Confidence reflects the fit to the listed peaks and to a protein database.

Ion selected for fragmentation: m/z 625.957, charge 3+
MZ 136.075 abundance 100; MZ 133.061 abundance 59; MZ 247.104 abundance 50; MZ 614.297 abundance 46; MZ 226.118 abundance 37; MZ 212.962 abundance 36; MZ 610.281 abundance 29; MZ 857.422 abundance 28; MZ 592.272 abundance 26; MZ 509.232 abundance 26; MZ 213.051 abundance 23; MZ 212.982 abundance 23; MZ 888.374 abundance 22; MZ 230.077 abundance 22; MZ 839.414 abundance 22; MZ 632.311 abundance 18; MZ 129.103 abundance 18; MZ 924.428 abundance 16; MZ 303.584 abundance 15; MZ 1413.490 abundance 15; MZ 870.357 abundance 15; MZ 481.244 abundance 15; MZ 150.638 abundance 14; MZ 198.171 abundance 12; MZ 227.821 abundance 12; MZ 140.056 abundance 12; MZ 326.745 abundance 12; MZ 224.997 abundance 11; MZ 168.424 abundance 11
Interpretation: ENM(ox)KLPQPPEGQTYNN
Probability correct: 90%
PTMs: oxidation on M3
Molecular formula: C79H122N22O29S
Calculated mass: 1874.8469 Da
Matched intensity: 59%
Bond coverage: 4 of 15
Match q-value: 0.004
Neutral mass: 1874.849 Da
Order not fixed by the main ion series: E1-L5, P6-Q7, P8-Y14
Interpreted peaks: y1 (133.061), immonium Y (136.075), PQ internal (226.118), y2-NH3 (230.077), y2 (247.104), PPEGQ internal (509.232), b11-H2O 2+ (610.281), b5-H2O (614.297), b5 (632.311), b7-H2O (839.414), b7 (857.422)

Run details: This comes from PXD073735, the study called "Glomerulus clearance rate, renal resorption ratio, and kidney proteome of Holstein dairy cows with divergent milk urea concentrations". The sample material stems from Bos taurus. Conditions of this sample: strain: German Holstein; material: kidney cortex and medulla; medium: total mixed ration, 15% crude protein. The proteins had been digested by trypsin. Data were collected on Q Exactive HF.